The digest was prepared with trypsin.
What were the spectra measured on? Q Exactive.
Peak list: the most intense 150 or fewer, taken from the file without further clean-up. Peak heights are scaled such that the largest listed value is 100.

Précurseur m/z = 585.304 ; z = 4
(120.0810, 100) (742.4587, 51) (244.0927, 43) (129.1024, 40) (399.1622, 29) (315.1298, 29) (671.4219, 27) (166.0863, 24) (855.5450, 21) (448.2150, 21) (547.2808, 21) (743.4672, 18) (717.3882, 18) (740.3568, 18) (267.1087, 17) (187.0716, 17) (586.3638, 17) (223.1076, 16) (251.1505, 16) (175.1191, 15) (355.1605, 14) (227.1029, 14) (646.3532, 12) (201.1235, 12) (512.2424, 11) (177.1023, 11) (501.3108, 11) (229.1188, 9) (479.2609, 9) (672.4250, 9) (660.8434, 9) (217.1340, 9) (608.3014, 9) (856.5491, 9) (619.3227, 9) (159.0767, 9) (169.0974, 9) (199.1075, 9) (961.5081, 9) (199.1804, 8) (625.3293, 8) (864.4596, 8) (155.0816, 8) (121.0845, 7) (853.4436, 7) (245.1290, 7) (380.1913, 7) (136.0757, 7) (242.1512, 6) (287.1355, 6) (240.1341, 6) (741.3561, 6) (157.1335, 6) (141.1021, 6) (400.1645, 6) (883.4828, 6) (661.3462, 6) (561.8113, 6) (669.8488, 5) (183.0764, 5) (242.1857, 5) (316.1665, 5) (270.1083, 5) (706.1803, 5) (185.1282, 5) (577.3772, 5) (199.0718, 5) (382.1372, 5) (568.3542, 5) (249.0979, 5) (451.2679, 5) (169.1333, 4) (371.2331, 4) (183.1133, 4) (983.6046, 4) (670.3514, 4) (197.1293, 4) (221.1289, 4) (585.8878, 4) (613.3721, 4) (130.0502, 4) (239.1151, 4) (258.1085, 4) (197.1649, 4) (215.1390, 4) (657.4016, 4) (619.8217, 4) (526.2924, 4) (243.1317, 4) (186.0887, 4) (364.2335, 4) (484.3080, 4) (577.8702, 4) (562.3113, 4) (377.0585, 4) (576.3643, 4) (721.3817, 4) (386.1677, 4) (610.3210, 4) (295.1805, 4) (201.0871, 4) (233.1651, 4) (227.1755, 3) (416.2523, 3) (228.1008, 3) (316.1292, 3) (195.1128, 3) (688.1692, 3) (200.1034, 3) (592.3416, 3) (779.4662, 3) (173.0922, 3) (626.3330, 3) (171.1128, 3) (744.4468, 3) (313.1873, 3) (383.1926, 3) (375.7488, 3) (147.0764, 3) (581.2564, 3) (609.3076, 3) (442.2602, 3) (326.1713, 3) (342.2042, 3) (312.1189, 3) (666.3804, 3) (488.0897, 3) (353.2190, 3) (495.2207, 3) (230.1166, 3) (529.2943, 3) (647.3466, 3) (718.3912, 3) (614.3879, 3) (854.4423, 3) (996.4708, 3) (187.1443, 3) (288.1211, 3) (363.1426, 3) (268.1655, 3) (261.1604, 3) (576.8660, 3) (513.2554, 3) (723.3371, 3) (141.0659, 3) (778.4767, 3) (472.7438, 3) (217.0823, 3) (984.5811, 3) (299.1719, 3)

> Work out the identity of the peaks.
{"399.1622": "y3 +HEN", "512.2424": "y4 +L", "625.3293": "y5 +L", "740.3568": "y6 +D", "853.4436": "y7 +L", "242.1857": "b2 +KL", "371.2331": "b3 +E", "442.2602": "b4 +A", "529.2943": "b5 +S", "883.4828": "b8 +KPE", "526.2924": "b10(2+) +PA", "561.8113": "b11(2+) +A", "619.3227": "b12(2+) +D", "669.8488": "b13(2+) +T", "647.3466": "b18(3+)", "244.0927": "y2-H2O", "382.1372": "y3-NH3", "495.2207": "y4-NH3", "608.3014": "y5-NH3", "723.3371": "y6-NH3", "353.2190": "b3-H2O", "610.3210": "b12-H2O(2+)", "660.8434": "b13-H2O(2+)", "961.5081": "b18-H2O(2+)", "240.1341": "internal PAA", "258.1085": "internal AAD", "270.1083": "internal EAS-H2O", "288.1211": "internal EAS", "313.1873": "internal SKP", "342.2042": "internal LDL", "355.1605": "internal PAAD", "364.2335": "internal LLH", "380.1913": "internal LHE", "479.2609": "internal DLLH", "581.2564": "internal PEPAAD", "120.0810": "F immonium", "121.0845": "F immonium iso1", "400.1645": "y3 iso1", "562.3113": "b11(2+) iso1", "609.3076": "y5-NH3 iso1", "619.8217": "b12(2+) iso1", "626.3330": "y5 iso1", "661.3462": "b13-H2O(2+) iso1", "670.3514": "b13(2+) iso1", "741.3561": "y6 iso1", "854.4423": "y7 iso1"}

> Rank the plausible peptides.
KLEASKPEPAADTFLDLLHEN [99%]